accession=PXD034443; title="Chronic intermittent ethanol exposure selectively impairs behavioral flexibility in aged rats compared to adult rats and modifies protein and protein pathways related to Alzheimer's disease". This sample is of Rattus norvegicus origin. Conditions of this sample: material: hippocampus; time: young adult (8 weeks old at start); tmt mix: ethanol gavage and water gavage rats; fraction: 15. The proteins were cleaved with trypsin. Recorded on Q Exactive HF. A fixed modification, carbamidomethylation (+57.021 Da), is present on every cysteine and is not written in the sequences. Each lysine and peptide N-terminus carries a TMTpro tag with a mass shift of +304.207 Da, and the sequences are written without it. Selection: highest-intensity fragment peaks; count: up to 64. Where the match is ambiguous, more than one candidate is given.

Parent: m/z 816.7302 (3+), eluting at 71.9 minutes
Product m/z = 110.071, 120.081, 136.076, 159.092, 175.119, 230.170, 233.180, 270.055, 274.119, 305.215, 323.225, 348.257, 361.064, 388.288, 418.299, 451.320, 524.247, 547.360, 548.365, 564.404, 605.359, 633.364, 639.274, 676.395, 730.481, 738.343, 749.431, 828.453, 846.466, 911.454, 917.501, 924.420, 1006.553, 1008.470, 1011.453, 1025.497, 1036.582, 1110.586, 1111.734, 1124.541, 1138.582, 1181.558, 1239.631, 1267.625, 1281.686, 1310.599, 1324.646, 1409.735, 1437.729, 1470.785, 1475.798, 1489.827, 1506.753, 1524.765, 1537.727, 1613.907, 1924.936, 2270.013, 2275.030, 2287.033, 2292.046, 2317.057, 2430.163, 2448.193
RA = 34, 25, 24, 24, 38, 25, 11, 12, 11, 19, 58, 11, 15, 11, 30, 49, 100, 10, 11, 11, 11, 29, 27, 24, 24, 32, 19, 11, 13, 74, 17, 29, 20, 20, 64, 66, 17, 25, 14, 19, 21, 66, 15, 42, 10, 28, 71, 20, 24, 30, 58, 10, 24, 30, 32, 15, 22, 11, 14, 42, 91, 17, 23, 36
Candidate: RGDYDNLEGLSWVDYGER
Posterior probability: 99%
Alternative assignments: nothing close
Precursor error: +0.4 ppm; Matched intensity: 54%; Backbone bonds with an ion: 12 of 17; Source protein: Solute carrier family 12 member 4 (Slc12a4, Q63632); Location: 14-31; Organism: Rattus norvegicus
Fragment annotation: 175.119: y1, 524.247: y4, 639.274: y5, 738.343: y6, 924.420: y7, 1011.453: y8, 1124.541: y9, 1181.558: y10, 1310.599: y11, 1537.727: y13, 633.364: b3, 911.454: b5, 1025.497: b6, 1138.582: b7, 1267.625: b8, 1324.646: b9, 1437.729: b10, 1524.765: b11, 1924.936: b14, 1008.470: b6-NH3, 1506.753: b11-H2O, 1110.586: a7, 1239.631: a8, 1409.735: a10, 274.119: internal SW, 136.076: imm. Y, 159.092: imm. W, 305.215: whole tag
Likely interfering peptide: SNVASTAACSSASSLGLGLAYR (3+, m/z 816.42): 605.359: b3, 676.395: b4, 749.431: y7, 1006.553: b8, 1036.582: y10, 1281.686: y13